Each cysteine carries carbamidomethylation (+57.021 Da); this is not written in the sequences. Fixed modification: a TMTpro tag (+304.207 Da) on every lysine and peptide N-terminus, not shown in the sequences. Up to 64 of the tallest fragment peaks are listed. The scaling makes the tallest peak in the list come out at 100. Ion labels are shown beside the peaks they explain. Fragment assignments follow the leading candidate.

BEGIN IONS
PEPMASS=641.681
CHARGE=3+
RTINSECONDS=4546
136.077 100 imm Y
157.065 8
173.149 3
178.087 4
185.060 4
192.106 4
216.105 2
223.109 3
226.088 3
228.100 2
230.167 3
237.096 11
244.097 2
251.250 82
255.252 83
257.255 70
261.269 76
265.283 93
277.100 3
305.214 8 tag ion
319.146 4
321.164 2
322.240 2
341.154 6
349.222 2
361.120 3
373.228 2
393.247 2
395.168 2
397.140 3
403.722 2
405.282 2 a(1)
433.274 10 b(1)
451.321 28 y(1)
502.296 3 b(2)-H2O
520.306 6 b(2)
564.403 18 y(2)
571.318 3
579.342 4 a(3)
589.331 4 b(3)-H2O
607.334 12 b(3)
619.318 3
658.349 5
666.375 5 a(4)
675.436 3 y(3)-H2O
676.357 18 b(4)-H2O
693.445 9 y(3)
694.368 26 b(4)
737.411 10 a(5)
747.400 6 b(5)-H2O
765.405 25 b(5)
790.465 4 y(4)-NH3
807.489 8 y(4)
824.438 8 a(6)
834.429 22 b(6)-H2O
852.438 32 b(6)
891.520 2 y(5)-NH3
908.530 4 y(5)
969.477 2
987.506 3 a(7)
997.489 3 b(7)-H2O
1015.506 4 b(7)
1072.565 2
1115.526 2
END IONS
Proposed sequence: QSSSASYTNELK
Conf.: very high
Share of listed intensity explained: 44% | Backbone bonds with an ion: 11 of 11 | Protein match: LIM domain and actin binding 1 (Lima1, G3HX69) | Species: Cricetulus griseus | Order taken from the database: none

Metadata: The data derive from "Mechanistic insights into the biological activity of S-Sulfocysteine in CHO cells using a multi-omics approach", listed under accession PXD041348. The sample originates from Cricetulus griseus. Recorded for this sample: run type: fraction series; strain: CHO-K1 GS; material: cells; extract: tryptic peptides, high pH reversed-phase fraction; fraction: fraction 2. Peptides were produced with trypsin as the protease. The data come from timsTOF Pro.